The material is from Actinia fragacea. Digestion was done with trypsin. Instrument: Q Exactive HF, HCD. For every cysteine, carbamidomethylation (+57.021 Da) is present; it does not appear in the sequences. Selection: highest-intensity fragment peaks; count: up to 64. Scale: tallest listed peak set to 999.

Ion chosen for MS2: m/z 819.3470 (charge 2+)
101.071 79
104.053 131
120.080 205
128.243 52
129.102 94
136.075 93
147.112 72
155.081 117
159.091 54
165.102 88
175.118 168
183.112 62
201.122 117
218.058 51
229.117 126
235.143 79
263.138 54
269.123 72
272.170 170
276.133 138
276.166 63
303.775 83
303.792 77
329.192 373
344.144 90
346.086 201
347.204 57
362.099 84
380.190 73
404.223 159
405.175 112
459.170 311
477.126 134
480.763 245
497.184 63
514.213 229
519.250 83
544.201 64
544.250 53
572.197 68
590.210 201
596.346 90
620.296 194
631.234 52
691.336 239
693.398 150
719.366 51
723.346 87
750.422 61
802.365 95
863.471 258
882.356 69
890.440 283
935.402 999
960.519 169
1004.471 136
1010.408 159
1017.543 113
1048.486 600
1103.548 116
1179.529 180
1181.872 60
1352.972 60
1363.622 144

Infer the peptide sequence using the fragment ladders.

Taking the precursor at m/z 819.3470 with its charge of 2+, we get a neutral mass of 1636.679 Da.

Beginning at water plus a proton (19.018), read the y ions from the C-terminus:
y1 175.118: +156.100 = R
y2 276.166: +101.048 = T
y3 404.223: +128.057 = Q
y4 519.250: +115.027 = D
y5 620.296: +101.046 = T
y6 691.336: +71.040 = A
y8 935.402: +244.066 = a gap that could be D + E
y9 1048.486: +113.084 = L/I
y10 1179.529: +131.043 = M
The gap from the last y ion to the whole peptide (MH+) is 458.16, which corresponds to residues not identified by this step

We read the b series from the N-terminus, starting from a proton (1.007):
b2 229.117: +228.110 = a gap that could be D + L/I, or E + V, or M + P
b3 344.144: +115.027 = D
b4 459.170: +115.026 = D
b5 590.210: +131.040 = M

What the steps support is [228.110]DDML[244.066]ATDQTR; they leave the rest open. Mass does not tell L from I, so L stands for either.

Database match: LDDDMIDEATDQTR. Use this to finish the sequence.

LD weighs 228.111, for the gap of 228.110.
DE weighs 244.070, for the gap of 244.066.
Peptide mass: 1636.689 Da (calculated).

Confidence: secure
Matched peaks:
101.07  imm. Q
104.05  imm. M
175.12  y1
201.12  a2
229.12  b2
276.17  y2
344.14  b3
346.09  internal DDD
362.10  internal DDM
404.22  y3
459.17  b4
477.13  internal DDDM
519.25  y4
572.20  b5-H2O
590.21  b5
620.30  y5
691.34  y6
802.37  y7-H2O
935.40  y8
1048.49  y9
1179.53  y10